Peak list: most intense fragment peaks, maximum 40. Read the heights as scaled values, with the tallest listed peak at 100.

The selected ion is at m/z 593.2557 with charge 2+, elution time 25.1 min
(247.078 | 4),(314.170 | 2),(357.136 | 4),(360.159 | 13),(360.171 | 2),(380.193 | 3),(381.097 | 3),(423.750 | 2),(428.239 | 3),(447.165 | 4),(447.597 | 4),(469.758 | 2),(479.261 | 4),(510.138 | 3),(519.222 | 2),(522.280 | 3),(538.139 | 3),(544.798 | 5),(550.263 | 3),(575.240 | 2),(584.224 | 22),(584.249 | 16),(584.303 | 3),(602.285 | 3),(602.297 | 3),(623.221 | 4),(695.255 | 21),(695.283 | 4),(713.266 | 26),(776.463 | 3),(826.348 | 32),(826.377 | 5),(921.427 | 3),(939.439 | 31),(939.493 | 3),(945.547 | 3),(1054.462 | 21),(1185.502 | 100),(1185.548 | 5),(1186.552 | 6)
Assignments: 247.08 -> b2; 357.14 -> y5^2; 360.16 -> b3; 380.19 -> internal-IEH; 381.10 -> internal-HY[+79.9663]; 447.17 -> y3; 510.14 -> internal-EHY[+79.9663]; 519.22 -> y8-NH3^2; 584.22 -> y4; 584.25 -> parent-H2O^2; 602.29 -> b5; 623.22 -> internal-IEHY[+79.9663]; 695.26 -> y5-H2O; 713.27 -> y5; 826.35 -> y6; 921.43 -> y7-H2O; 939.44 -> y7; 1054.46 -> y8; 1185.50 -> parent
What it could be:
- MDLIEHY[+79.9663]GK: secure
PTMs: phosphorylation on Y7
Formula: C49H77N12O18PS
Precursor error: +2.6 ppm
Cleavages seen: 6 of 8
Protein: GPN-loop GTPase 2 (GPN2, Q9H9Y4)
Organism: Homo sapiens
Observed mass: 1184.497 Da

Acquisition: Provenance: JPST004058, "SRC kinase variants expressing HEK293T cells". Source organism: Homo sapiens. Conditions of this sample: strain: HEK293T; material: cell lysate; extract: TiO2 phosphopeptide enrichment. The digest was prepared with trypsin.